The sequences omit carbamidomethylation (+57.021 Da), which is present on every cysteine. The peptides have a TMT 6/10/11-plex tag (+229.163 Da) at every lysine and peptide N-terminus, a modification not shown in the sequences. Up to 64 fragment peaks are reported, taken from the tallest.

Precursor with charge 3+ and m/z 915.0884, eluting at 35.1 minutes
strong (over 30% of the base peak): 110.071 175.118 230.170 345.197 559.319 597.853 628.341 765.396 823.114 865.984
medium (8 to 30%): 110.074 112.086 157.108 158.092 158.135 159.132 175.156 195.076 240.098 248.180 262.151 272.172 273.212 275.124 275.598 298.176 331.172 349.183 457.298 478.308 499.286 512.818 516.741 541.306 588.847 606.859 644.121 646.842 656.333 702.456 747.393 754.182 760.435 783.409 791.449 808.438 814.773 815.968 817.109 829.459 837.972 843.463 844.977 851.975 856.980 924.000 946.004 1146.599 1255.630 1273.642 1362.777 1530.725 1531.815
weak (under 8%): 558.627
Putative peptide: DKPRS[+79.9663]TS[+79.9663]PAGQHHS[+79.9663]PISSR
Assignment confidence: 80%
Other possibilities: DKPRS[+79.9663]T[+79.9663]SPAGQHHS[+79.9663]PISSR (10%); DKPRST[+79.9663]S[+79.9663]PAGQHHS[+79.9663]PISSR (5%)
The doubt is over which residue is modified.
Protein: Zinc finger CCCH domain-containing protein 13 (ZC3H13, Q5T200) | Precursor neutral mass: 2742.243 Da
Peak identities under the best match: {"110.071": "imm H", "112.086": "imm R-NH3", "157.108": "y1-H2O", "158.092": "y1-NH3", "175.118": "y1", "230.170": "intact tag", "262.151": "y2", "275.124": "int(HH)", "298.176": "int(PIS)", "331.172": "y3-H2O", "345.197": "b1", "349.183": "y3", "478.308": "b4++", "512.818": "b5-H3PO4++", "541.306": "y5-H2O", "559.319": "y5", "628.341": "y6-H3PO4", "646.842": "b7-H3PO4++", "702.456": "b2", "765.396": "y7-H3PO4", "1255.630": "y12-H3PO4"}

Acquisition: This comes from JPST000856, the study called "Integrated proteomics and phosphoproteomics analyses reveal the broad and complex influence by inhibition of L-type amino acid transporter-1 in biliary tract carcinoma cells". The sample is from Homo sapiens. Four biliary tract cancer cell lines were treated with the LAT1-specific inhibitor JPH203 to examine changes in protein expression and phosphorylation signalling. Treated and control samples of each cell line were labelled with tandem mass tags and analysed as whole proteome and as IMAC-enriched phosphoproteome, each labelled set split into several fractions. Recorded for this sample: strain: KKU-100; material: biliary tract cancer cells; extract: IMAC phosphopeptide enrichment. Enzymatic digestion was performed using trypsin. The instrument in this experiment was Q Exactive.